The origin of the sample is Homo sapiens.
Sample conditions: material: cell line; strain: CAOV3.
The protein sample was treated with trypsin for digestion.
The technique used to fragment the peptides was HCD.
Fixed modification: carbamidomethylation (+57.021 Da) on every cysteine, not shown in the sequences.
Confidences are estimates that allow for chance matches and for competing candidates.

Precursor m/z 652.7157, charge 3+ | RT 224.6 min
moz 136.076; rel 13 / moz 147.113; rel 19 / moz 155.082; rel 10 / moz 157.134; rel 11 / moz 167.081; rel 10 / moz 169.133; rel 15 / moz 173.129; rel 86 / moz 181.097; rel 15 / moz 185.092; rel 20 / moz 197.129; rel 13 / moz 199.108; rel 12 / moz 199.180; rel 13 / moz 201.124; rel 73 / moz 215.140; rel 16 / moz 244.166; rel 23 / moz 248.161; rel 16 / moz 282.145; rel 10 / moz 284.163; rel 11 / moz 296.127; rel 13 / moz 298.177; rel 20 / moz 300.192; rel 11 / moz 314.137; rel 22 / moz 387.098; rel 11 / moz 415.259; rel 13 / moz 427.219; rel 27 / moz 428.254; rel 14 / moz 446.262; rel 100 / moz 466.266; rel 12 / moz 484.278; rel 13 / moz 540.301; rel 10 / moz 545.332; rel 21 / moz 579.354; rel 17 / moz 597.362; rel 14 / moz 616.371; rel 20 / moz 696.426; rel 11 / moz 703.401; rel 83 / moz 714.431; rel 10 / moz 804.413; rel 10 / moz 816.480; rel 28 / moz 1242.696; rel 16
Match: SIVTTLVPSELISAVPTTK
Reliability: confident
Mods: none
Theoretical neutral mass: 1955.1191 Da
Bond coverage: 10 of 18
Species: Homo sapiens
Neutral mass: 1955.125 Da
Order taken from the database: S1-I2, T4-V7, P8-L11, P16-T17
Interpreted peaks: [(147.113, "y1"), (167.081, "int(PS-H2O)"), (169.133, "int(VP-CO)"), (173.129, "a2"), (181.097, "int(PT-H2O)"), (185.092, "int(PS)"), (197.129, "int(VP)"), (199.108, "int(PT)"), (201.124, "b2"), (215.140, "int(TL)"), (248.161, "y2"), (284.163, "int(VPS)"), (296.127, "int(PSE-H2O)"), (298.177, "int(VPT)"), (300.192, "b3"), (314.137, "int(PSE)"), (415.259, "int(IVTT)"), (427.219, "int(PSEL)"), (428.254, "y4-H2O"), (446.262, "y4"), (484.278, "b5-H2O"), (540.301, "int(PSELI)"), (545.332, "y5"), (597.362, "b6-H2O"), (616.371, "y6"), (696.426, "b7-H2O"), (703.401, "y7"), (816.480, "y8"), (1242.696, "y12")]